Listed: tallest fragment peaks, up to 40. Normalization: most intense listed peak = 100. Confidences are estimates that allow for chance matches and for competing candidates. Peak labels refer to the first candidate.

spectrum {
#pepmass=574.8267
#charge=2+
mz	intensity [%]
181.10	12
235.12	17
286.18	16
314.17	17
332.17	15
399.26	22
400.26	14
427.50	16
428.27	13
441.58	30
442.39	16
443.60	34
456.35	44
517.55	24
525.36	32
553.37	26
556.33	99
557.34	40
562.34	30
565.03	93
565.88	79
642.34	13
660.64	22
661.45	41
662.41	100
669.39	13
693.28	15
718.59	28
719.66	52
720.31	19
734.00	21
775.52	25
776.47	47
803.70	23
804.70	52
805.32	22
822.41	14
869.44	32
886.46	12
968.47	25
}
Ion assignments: 181.10: y1; 456.35: y3; 286.18: y4^2; 886.46: y7; 443.60: y7^2; 525.36: y8^2; 693.28: b6; 968.47: b8; 553.37: y4-18; 669.39: y5-17; 332.17: b3-18; 235.12: a2
Proposed peptide: VYSLDDIR(+6.02)R(+6.02)
Confidence: 0.99
Mods: a heavy SILAC label on R8 and a heavy SILAC label on R9
Elemental formula: C37[13C]12H81N15O16
Explained intensity: 21%
Source protein: DNA replication licensing factor MCM6 (MCM6, Q14566)
Location: 566-574
Protein's organism: Homo sapiens
Residues whose order the peaks leave open: S3-D5, I7-R8

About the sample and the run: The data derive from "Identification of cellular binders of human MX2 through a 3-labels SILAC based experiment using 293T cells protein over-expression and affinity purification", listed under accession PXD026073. Taxonomy: Homo sapiens. The sample: strain: 293T; material: cell lysate; extract: streptavidin affinity purification. The peptides result from digestion with trypsin. Acquisition instrument: LTQ Orbitrap Velos. Fragment m/z values are accurate only to about 0.5.